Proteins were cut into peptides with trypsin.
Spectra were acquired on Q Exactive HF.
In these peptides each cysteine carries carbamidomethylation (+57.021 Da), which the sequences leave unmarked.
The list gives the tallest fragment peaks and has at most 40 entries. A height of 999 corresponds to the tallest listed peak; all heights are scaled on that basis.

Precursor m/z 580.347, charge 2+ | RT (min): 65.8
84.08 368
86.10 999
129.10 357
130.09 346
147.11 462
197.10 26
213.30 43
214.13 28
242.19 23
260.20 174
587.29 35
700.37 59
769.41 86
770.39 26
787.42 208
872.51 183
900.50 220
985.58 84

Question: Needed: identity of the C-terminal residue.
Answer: It is lysine (K).

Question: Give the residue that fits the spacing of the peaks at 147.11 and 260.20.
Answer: A residue mass of 113.08, that of leucine or isoleucine (L/I), matches the observed gap of 113.09.

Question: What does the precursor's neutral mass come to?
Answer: Result 1158.679 Da; calc: (m/z − 1.00728) × 2.

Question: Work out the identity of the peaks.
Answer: 147.11 y1 +K, 260.20 y2 +L, 214.13 b2 +GR, 587.29 b5 +EIM, 700.37 b6 +L, 787.42 b7 +S, 900.50 b8 +L, 129.10 y1-H2O, 130.09 y1-NH3, 197.10 b2-NH3, 769.41 b7-H2O, 770.39 b7-NH3, 872.51 a8, 84.08 imm. K-NH3, 86.10 imm. L/I

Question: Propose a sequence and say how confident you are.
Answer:
1. GREIMLSLLK - very strong, 99%

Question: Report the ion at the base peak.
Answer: The identity of the m/z 86.10 peak is imm. L/I: the immonium ion of leucine or isoleucine.

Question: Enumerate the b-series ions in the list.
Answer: b2, b5, b6, b7 and b8.

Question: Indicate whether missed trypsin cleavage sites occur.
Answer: The peptide has 1, after R2.